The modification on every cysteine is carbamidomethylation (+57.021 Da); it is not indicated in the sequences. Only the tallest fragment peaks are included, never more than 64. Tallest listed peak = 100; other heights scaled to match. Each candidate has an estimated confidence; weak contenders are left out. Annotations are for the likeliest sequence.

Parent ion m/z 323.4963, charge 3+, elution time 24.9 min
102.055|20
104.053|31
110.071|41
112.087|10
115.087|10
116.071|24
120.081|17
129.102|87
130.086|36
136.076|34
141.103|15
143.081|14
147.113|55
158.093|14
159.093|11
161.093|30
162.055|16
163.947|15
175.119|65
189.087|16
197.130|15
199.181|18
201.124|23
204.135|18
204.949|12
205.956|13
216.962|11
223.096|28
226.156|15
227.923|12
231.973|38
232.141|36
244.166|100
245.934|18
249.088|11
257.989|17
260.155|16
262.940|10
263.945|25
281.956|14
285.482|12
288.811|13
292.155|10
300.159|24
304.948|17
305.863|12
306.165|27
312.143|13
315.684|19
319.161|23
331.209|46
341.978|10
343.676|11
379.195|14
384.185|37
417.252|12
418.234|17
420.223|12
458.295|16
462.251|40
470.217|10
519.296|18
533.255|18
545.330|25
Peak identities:
m/z 175.119: y1 +R
m/z 232.141: y2 +G
m/z 331.209: y3 +V
m/z 462.251: y4 +M
m/z 300.159: y5^2+ +H
m/z 343.676: y6^2+ +S
m/z 379.195: y7^2+ +A
m/z 285.482: y8^3+ +P
m/z 158.093: y1-NH3
m/z 104.053: imm. M
m/z 110.071: imm. H
m/z 112.087: imm. R-NH3
Rank 1: NPASHMVGR
Conf.: very strong
Also possible: none found
Elemental formula: C39H65N15O12S
Calculated mass: 967.4658 Da
Precursor mass error: +1.3 ppm
Matched intensity: 23%
Taxon: Bombyx mori
Observed mass: 967.467 Da
Stretches of unproven order: none

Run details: The sample was sourced from Bombyx mori. Sample conditions: material: whole animal; time: pupa, day 3 post-pupation; stage: pupa. Cleavage enzyme: trypsin. Spectra from Orbitrap Exploris 480, fragmentation method HCD.